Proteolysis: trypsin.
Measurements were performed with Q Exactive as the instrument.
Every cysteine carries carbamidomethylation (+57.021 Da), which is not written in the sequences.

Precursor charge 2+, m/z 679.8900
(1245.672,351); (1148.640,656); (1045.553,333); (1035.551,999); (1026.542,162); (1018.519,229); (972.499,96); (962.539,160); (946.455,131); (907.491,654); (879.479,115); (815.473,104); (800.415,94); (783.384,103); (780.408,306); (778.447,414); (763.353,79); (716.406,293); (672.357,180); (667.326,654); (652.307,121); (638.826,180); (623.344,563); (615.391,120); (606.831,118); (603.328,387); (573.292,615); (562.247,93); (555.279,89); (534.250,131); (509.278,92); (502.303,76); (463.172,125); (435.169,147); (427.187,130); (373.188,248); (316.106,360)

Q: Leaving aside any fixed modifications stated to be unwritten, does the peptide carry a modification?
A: No, nothing to report.

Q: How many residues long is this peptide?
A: Its length is 11 residues.

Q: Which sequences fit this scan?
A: IPLQEYLLDVR, probability 99%

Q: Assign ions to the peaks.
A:
1035.55  y8
1148.64  y9
907.49  y7
623.34  y10++
778.45  y6
1245.67  y10
1018.52  y8-NH3
615.39  y5
509.28  y8-H2O++
502.30  y4

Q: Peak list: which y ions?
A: y4, y5, y6, y7, y8, y9 and y10.

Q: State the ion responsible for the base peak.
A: The m/z 1035.551 peak is y8, meaning the last 8 residues (QEYLLDVR), charge 1+.